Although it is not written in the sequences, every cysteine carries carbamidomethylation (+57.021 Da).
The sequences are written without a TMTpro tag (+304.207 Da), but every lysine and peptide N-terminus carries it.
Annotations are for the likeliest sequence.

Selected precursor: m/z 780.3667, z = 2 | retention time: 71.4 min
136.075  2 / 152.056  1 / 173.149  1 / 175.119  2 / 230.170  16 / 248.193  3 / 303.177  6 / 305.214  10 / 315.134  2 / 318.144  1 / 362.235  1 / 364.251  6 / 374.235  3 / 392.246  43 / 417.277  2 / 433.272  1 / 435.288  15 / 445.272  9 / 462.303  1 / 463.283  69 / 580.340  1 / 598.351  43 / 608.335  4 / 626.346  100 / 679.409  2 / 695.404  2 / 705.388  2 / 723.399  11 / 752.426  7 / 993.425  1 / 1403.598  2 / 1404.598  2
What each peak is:
y1: 175.119
y2: 303.177
y8: 993.425
whole tag: 305.214
Potential peptides:
* FDEAAVCCQR, 90%
Elemental formula: C58[13C]7H103N17[15N]2O21S2; Mass error: -0.3 ppm; Intensity explained: 5%; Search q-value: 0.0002; Protein match: G-protein-signaling modulator 1 (GPSM1, Q86YR5); Location: 122-131; Observed mass: 1558.719 Da; Order not shown by the fragments: F1-D2, E3-C8

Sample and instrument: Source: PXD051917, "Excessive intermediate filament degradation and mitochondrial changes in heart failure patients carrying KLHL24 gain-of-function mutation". The biological material was derived from Homo sapiens. enzyme=trypsin. Run on Orbitrap Exploris 480, fragmented with HCD.